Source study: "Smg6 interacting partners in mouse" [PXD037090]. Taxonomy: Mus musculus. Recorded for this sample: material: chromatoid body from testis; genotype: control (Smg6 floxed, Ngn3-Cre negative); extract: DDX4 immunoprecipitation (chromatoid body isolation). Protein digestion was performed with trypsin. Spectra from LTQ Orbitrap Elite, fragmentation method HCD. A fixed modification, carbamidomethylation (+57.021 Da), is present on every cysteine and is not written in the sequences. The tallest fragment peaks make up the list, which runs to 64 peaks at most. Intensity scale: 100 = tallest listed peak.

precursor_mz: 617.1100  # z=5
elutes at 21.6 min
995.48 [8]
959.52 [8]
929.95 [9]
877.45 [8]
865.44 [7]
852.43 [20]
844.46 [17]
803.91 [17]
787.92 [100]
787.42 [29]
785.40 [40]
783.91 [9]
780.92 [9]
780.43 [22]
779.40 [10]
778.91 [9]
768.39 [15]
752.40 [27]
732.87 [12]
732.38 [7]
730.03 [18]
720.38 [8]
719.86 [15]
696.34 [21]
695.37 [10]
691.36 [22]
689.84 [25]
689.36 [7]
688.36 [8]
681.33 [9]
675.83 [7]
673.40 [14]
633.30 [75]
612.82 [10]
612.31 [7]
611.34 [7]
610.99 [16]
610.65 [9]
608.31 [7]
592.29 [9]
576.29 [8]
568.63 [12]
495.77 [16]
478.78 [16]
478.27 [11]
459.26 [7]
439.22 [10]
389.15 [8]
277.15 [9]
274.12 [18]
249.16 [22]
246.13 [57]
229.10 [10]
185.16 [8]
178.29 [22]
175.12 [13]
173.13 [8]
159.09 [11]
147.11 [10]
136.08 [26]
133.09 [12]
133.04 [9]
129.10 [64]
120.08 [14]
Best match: NRPSHVWLCDLPAASLNDHLPQHTFR
Match probability: 99%
Other contenders: none found
Chemical formula: C136H205N43O38S | Error: -0.5 ppm | Matched intensity: 33% | Organism: Mus musculus
Marked peaks: b10 2+ (633.30); y6 (785.40); b11 2+ (689.84); b6 (691.36); y15 2+ (852.43); y14 2+ (803.91); b8 2+ (495.77); y13 2+ (768.39); immonium F (120.08); y1 (175.12); y12 2+ (732.87); y15 3+ (568.63); immonium W (159.09); b7 2+ (439.22); immonium C(cam) (133.04); b11-NH3 2+ (681.33); b5 (592.29); b7 (877.45); int(LCD) (389.15); int(PSHVWL) (720.38); y11 2+ (689.36)